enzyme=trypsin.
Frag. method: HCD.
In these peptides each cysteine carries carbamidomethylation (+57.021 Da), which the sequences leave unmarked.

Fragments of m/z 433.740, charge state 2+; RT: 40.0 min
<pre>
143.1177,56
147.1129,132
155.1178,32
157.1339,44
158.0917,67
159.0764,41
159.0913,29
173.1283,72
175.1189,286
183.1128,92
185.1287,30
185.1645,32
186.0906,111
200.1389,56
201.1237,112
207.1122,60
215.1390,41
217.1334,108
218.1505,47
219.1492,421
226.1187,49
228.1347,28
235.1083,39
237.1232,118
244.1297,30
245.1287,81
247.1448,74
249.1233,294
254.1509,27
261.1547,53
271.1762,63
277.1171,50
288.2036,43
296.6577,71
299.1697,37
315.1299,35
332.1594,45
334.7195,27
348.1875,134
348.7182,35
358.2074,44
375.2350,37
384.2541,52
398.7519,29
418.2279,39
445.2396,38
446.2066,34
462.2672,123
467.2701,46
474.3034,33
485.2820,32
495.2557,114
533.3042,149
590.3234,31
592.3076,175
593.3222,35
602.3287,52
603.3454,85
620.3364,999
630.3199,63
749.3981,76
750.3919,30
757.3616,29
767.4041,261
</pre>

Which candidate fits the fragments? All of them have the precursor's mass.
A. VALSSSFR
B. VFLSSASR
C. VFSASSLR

C: VFSASSLR. Matched ions (b and y): 2 for A, 4 for B and 8 for C.

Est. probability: 0.99
Labelled peaks: 158.0917 -> y1-NH3 | 159.0764 -> int. SA | 173.1283 -> int. SL-CO | 175.1189 -> y1 | 183.1128 -> int. SL-H2O | 201.1237 -> int. SL | 207.1122 -> int. FS-CO | 219.1492 -> a2 | 235.1083 -> int. FS | 247.1448 -> b2 | 271.1762 -> y2-NH3 | 288.2036 -> y2 | 358.2074 -> y3-NH3 | 375.2350 -> y3 | 445.2396 -> y4-NH3 | 462.2672 -> y4 | 533.3042 -> y5 | 602.3287 -> y6-H2O | 620.3364 -> y6 | 749.3981 -> y7-H2O | 767.4041 -> y7